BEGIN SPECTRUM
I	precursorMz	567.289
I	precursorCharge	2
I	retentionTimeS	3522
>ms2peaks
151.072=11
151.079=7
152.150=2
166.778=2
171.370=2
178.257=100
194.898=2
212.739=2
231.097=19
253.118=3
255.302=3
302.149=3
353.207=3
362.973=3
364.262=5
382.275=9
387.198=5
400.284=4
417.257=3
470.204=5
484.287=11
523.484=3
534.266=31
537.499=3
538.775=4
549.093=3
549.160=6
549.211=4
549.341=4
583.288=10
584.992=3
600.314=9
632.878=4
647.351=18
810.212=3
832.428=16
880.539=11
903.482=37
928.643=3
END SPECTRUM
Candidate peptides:
- GPFGQIFRPD (0.50)
- GPFGQLFRPD (0.50)
Measured neutral mass: 1132.563 Da
Ion assignments under the best match: y_2 = 231.10; y_3 = 387.20; y_4 = 534.27; y_5 = 647.35; y_7 = 832.43; y_9^2 = 538.78; b_3 = 302.15; b_6 = 600.31; b_8 = 903.48; b_5-NH3 = 470.20; b_6-NH3 = 583.29; internal IFR = 417.26

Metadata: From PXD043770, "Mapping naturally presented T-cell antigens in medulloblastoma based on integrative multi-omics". Derived from Homo sapiens. Experimental condition: material: brain tumor tissue; clinical group: medulloblastoma; extract: HLA class I immunoprecipitation (W6/32). Peptides analyzed as is, no protease digest. Recorded with CID fragmentation (instrument: Orbitrap Fusion Lumos).